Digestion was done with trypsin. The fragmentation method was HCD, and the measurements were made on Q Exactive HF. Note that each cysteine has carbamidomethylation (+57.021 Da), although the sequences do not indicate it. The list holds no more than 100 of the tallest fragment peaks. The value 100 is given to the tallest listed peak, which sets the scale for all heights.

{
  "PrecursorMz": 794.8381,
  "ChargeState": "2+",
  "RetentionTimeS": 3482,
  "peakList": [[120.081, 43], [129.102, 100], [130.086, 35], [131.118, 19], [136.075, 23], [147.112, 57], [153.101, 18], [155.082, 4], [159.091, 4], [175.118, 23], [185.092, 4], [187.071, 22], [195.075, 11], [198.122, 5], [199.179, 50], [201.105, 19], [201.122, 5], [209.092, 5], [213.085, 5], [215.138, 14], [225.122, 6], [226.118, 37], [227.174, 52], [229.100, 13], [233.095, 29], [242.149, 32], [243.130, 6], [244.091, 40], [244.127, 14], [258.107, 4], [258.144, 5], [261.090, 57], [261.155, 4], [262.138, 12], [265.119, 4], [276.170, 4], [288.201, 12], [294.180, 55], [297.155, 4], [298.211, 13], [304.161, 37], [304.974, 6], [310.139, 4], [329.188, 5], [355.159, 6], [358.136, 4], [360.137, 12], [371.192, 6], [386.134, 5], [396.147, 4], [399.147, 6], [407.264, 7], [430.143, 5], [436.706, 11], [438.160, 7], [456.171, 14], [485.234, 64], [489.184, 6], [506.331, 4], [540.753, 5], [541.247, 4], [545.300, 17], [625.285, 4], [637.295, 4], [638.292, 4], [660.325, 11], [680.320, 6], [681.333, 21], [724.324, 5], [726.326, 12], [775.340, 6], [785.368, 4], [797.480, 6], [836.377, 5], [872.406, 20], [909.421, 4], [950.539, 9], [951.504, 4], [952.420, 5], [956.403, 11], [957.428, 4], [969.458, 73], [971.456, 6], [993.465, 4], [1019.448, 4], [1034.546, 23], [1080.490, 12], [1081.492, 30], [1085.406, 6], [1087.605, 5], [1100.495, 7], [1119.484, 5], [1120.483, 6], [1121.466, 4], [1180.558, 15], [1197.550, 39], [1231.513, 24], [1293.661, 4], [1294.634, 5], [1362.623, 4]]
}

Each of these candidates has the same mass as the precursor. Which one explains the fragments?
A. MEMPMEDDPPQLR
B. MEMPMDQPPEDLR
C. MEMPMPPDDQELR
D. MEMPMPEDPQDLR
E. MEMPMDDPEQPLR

C; MEMPMPPDDQELR. Matched b and y ions stand at 8 for A, 8 for B, 12 for C, 10 for D and 8 for E.

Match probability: 0.99
Labelled peaks: y1 = 175.118; y2 = 288.201; y4 = 545.300; y5 = 660.325; y7 = 872.406; y7^2 = 436.706; y8 = 969.458; y8^2 = 485.234; y9 = 1100.495; y10 = 1197.550; b2 = 261.090; b4 = 489.184; y8-NH3 = 952.420; a2 = 233.095; int. PPD = 310.139; int. MPM = 360.137; int. PDDQ = 456.171
Further peaks fit a co-eluting peptide: LQEEHSLQDVIFK (2+), giving y1 = 147.112; b2 = 242.149; y2 = 294.180; b3 = 371.192; y3 = 407.264; y4 = 506.331; b6 = 724.324; b9 = 1080.490